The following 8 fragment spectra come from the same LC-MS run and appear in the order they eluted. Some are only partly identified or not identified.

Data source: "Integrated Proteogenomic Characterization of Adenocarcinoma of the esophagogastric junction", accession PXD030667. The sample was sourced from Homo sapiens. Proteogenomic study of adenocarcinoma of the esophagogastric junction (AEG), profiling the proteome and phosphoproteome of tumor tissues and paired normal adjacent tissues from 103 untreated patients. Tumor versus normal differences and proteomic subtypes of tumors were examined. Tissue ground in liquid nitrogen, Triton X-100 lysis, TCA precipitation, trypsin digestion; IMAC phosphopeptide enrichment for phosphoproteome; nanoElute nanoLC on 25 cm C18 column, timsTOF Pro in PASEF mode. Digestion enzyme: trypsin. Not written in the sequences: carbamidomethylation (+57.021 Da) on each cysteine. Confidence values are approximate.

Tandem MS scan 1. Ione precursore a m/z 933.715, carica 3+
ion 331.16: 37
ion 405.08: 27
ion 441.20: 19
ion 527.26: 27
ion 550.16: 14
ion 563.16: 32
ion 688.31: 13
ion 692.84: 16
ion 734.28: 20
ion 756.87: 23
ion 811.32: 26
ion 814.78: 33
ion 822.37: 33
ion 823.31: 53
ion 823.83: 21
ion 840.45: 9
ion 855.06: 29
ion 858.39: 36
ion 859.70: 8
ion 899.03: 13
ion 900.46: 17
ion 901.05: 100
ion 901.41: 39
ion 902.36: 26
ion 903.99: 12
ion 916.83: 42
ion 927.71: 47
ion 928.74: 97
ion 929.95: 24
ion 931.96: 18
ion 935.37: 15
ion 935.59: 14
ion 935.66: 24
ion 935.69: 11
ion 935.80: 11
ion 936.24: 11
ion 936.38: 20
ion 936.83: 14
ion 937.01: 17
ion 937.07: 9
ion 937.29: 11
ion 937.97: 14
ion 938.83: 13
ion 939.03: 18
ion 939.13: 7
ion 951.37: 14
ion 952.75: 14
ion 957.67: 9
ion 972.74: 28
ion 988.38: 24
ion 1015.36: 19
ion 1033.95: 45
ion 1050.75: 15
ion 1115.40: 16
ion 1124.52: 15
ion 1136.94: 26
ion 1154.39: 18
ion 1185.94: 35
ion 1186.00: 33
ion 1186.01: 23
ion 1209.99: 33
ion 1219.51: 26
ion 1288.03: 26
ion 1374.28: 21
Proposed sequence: KSDGACDS[Phospho]PSSDKENSSQIAQDHQK
Reliability: weak
Other possibilities: KSDGACDSPS[Phospho]SDKENSSQIAQDHQK (very weak); KSDGACDSPSS[Phospho]DKENSSQIAQDHQK (very weak); KSDGACDSPSSDKENSS[Phospho]QIAQDHQK (very weak)
Assignments (best match): 331.16 -> b3, 441.20 -> b5-H2O, 734.28 -> b7, 756.87 -> y13²⁺, 901.05 -> prec-H3PO4³⁺, 901.41 -> y16²⁺, 916.83 -> b17²⁺, 927.71 -> prec-H2O³⁺, 1124.52 -> y10-NH3, 1136.94 -> b21²⁺, 1185.94 -> b22-NH3²⁺, 1186.01 -> y22-H3PO4²⁺

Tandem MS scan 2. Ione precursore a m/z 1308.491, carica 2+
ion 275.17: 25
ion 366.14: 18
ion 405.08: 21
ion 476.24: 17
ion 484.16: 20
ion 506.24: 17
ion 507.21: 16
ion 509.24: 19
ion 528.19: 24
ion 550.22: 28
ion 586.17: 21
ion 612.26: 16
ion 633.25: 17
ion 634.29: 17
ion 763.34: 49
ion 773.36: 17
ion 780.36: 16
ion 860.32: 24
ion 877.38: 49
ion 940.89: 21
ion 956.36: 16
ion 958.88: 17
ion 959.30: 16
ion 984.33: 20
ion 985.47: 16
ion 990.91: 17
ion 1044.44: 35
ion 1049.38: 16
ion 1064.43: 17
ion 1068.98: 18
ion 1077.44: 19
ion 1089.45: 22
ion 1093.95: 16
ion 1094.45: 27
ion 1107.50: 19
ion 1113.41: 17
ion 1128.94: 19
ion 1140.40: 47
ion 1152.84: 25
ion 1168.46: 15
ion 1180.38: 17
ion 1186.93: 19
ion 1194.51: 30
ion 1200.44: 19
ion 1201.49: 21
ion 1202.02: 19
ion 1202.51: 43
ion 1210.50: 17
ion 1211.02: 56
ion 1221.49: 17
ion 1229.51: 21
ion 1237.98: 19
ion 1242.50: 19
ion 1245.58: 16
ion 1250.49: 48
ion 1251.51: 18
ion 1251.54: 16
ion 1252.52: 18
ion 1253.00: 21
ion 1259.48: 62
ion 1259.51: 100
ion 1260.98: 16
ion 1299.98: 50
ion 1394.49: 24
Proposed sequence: DTTS[Phospho]DKDDS[Phospho]LGSQQTNEQCAQK
Reliability: very weak
Other possibilities: DTTS[Phospho]DKDDSLGS[Phospho]QQTNEQCAQK (very weak); DT[Phospho]TSDKDDS[Phospho]LGSQQTNEQCAQK (very weak); DTT[Phospho]SDKDDS[Phospho]LGSQQTNEQCAQK (very weak)
Assignments (best match): 506.24 -> y4, 634.29 -> y5, 763.34 -> y6, 860.32 -> b8-H3PO4, 877.38 -> y7, 1089.45 -> y9-NH3, 1140.40 -> b10-H3PO4, 1200.44 -> y20²⁺, 1259.51 -> prec-H3PO4²⁺, 1299.98 -> prec-NH3²⁺

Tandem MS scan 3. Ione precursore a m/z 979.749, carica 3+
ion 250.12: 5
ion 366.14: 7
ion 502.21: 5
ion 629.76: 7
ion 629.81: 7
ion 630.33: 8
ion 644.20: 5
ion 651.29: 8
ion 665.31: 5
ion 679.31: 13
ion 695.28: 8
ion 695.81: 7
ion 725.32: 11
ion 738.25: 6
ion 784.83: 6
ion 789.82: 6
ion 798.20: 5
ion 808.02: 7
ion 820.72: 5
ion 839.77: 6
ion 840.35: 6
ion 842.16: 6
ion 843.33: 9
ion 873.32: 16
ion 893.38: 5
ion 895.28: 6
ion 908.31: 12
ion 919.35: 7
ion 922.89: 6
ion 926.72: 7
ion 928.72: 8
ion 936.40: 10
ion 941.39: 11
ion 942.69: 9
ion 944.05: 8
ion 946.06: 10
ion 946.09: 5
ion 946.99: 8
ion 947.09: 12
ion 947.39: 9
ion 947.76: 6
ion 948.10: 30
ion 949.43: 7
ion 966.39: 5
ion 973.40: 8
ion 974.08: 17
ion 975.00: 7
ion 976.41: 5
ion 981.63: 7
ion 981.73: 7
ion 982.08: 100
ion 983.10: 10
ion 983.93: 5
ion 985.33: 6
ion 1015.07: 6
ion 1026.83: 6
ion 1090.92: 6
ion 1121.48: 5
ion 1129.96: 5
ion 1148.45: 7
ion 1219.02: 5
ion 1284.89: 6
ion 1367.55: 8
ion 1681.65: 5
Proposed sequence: KEEDS[Phospho]HTTLHETPTTGNHYPSNHQP
Reliability: very weak
Other possibilities: KEEDSHTTLHET[Phospho]PTTGNHYPSNHQP (very weak); KEEDSHT[Phospho]TLHETPTTGNHYPSNHQP (very weak); KEEDSHTT[Phospho]LHETPTTGNHYPSNHQP (very weak)
Assignments (best match): 502.21 -> b4, 629.76 -> b10²⁺, 679.31 -> y6, 695.81 -> b12-H3PO4²⁺, 725.32 -> y13²⁺, 784.83 -> b13-NH3²⁺, 922.89 -> b16²⁺, 947.09 -> prec-H3PO4³⁺, 974.08 -> prec-NH3³⁺, 1129.96 -> b19²⁺

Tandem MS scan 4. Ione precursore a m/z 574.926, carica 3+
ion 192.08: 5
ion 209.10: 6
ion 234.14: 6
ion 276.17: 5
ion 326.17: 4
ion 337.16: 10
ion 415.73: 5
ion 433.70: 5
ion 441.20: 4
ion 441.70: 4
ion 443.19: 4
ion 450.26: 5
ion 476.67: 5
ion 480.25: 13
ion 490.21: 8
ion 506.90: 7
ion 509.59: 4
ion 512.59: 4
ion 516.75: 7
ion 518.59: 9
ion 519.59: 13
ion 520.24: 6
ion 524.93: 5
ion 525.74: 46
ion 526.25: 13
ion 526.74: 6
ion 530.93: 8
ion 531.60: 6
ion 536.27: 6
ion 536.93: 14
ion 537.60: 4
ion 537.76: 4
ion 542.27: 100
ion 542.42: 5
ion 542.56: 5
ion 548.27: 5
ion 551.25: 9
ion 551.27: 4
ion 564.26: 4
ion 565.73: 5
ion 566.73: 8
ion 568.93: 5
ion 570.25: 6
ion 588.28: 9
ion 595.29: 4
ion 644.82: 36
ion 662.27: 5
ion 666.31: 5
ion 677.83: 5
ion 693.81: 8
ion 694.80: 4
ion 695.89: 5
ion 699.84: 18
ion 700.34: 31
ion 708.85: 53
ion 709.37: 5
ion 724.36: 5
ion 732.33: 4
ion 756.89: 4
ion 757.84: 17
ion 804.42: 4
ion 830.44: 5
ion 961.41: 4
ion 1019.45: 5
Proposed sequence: AHQITDESLES[Phospho]TRR
Reliability: weak
Other possibilities: AHQITDESLEST[Phospho]RR (very weak); AHQITDES[Phospho]LESTRR (very weak)
Assignments (best match): 209.10 -> b2, 337.16 -> b3, 415.73 -> y7-H3PO4²⁺, 441.70 -> b8²⁺, 480.25 -> y8-H3PO4²⁺, 537.76 -> y9-H3PO4²⁺, 542.27 -> prec-H3PO4³⁺, 551.25 -> y13³⁺, 568.93 -> prec-H2O³⁺, 588.28 -> y10-H3PO4²⁺, 644.82 -> y11-H3PO4²⁺, 666.31 -> b6, 693.81 -> y11²⁺, 708.85 -> y12-H3PO4²⁺, 757.84 -> y12²⁺, 830.44 -> y7-H3PO4

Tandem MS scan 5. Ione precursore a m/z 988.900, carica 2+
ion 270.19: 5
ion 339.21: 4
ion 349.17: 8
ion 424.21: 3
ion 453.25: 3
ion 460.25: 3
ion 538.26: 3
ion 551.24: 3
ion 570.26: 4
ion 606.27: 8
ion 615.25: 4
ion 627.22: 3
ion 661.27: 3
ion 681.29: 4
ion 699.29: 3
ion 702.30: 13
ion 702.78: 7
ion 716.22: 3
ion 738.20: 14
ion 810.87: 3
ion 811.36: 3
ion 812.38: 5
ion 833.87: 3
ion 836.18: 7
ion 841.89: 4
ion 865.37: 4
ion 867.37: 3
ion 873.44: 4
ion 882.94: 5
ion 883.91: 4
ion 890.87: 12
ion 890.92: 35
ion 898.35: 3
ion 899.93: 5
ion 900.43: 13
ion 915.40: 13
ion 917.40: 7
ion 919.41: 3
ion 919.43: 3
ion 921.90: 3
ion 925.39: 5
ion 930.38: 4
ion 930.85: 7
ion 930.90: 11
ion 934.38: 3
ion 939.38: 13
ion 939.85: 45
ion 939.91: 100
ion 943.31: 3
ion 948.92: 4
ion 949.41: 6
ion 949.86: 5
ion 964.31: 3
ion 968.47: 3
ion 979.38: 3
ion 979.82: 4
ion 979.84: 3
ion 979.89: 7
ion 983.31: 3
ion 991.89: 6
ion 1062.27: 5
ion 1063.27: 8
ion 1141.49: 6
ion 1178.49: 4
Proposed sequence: RLS[Phospho]NSSLCS[Phospho]IEEEHR
Reliability: moderate
Other possibilities: RLSNSS[Phospho]LCS[Phospho]IEEEHR (very weak); RLSNS[Phospho]SLCS[Phospho]IEEEHR (very weak)
Assignments (best match): 270.19 -> b2, 339.21 -> b3-H3PO4, 453.25 -> b4-H3PO4, 551.24 -> b4, 570.26 -> y4, 661.27 -> y10-H2O²⁺, 681.29 -> y5-H2O, 812.38 -> y6, 900.43 -> b8-H3PO4, 939.91 -> prec-H3PO4²⁺, 979.38 -> y7, 979.89 -> prec-H2O²⁺

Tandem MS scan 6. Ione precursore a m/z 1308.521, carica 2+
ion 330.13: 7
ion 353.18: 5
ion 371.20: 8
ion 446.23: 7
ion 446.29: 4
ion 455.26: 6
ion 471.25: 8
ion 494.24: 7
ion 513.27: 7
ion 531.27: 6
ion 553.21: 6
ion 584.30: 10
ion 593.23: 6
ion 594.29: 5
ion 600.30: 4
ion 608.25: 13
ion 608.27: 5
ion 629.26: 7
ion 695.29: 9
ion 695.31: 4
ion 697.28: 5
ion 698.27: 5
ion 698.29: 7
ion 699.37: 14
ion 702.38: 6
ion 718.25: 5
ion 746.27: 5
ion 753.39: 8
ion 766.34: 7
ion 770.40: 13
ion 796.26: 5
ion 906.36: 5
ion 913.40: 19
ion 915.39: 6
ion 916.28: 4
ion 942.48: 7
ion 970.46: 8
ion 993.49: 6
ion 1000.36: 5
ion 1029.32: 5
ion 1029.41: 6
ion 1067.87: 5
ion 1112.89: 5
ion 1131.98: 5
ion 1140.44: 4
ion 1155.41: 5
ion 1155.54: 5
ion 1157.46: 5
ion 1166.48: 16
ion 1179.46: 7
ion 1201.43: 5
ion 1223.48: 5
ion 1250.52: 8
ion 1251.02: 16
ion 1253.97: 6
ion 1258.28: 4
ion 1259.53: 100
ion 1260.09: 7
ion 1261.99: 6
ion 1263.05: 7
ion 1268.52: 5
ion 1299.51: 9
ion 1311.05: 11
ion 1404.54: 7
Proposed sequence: SVS[Phospho]KESVASMGADSGDDFASDGSSSR
Reliability: very weak
Other possibilities: SVSKES[Phospho]VASMGADSGDDFASDGSSSR (very weak); S[Phospho]VSKESVASMGADSGDDFASDGSSSR (very weak)
Assignments (best match): 513.27 -> b5-H3PO4, 593.23 -> b5-H2O, 600.30 -> b6-H3PO4, 608.27 -> y6, 695.29 -> y7, 698.27 -> b6, 699.37 -> b7-H3PO4, 766.34 -> y8, 770.40 -> b8-H3PO4, 913.40 -> y9, 1131.98 -> y23²⁺, 1166.48 -> y24-H3PO4²⁺, 1259.53 -> prec-H3PO4²⁺, 1299.51 -> prec-H2O²⁺

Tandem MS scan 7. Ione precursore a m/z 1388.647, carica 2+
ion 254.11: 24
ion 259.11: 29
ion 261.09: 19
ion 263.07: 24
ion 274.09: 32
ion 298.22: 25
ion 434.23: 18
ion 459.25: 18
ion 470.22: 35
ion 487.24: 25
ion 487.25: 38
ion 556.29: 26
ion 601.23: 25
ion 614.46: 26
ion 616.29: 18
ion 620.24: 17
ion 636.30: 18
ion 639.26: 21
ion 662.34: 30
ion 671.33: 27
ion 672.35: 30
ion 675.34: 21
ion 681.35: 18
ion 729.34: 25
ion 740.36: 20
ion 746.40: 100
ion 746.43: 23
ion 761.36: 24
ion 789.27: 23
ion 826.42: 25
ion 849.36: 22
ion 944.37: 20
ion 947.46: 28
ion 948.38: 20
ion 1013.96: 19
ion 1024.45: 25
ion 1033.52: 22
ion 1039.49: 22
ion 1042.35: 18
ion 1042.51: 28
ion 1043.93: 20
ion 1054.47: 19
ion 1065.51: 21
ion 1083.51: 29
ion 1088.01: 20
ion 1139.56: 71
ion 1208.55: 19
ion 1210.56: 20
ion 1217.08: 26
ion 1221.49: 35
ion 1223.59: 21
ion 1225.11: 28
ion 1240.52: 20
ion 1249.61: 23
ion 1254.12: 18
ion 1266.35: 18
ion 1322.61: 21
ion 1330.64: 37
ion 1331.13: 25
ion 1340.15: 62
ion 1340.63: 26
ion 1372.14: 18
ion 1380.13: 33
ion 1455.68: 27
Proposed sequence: TKQEPSS[Phospho]QGSQSALQTYELGSENVK
Reliability: weak
Other possibilities: TKQEPSSQGSQS[Phospho]ALQTYELGSENVK (very weak); TKQEPS[Phospho]SQGSQSALQTYELGSENVK (very weak); TKQEPSSQGS[Phospho]QSALQTYELGSENVK (very weak)
Assignments (best match): 470.22 -> b4-NH3, 487.25 -> b4, 616.29 -> y6-NH3, 671.33 -> b6, 740.36 -> b7-H3PO4, 746.40 -> y7, 948.38 -> b8-H2O, 1139.56 -> y10, 1217.08 -> b23-H3PO4²⁺, 1221.49 -> b11-NH3, 1249.61 -> y11-H2O, 1380.13 -> prec-NH3²⁺

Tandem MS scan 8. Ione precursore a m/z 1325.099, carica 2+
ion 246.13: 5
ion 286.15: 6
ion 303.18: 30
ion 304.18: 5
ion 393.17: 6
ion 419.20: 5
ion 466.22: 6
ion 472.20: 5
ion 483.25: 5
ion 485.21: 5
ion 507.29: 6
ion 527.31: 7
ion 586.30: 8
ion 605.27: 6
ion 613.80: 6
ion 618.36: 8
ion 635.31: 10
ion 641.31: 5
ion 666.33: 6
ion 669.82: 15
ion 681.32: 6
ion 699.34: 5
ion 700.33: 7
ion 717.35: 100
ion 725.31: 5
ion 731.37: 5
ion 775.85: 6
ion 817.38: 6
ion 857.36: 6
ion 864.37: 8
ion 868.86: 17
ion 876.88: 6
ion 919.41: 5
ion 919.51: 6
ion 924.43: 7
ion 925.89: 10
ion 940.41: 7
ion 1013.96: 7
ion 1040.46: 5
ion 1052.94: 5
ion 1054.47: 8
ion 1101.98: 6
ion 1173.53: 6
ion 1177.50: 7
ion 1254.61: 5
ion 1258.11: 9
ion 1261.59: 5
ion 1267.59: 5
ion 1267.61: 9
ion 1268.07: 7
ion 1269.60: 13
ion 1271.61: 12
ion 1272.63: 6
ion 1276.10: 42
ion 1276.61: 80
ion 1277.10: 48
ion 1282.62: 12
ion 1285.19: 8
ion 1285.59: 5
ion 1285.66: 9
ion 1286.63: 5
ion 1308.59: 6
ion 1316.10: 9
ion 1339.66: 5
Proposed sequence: ALIQTCLNSPDS[Phospho]PPRSDPTTDQR
Reliability: strong
Other possibilities: none found
Assignments: 286.15 -> y2-NH3, 303.18 -> y2, 527.31 -> b5, 635.31 -> y11²⁺, 669.82 -> y12-H3PO4²⁺, 699.34 -> y6-H2O, 700.33 -> y6-NH3, 717.35 -> y6, 775.85 -> y14-H3PO4²⁺, 919.41 -> y8, 1052.94 -> y18-H2O²⁺, 1269.60 -> y11, 1276.10 -> prec-H3PO4²⁺, 1276.61 -> prec-H3PO4²⁺+i, 1282.62 -> b12-H3PO4, 1316.10 -> prec-H2O²⁺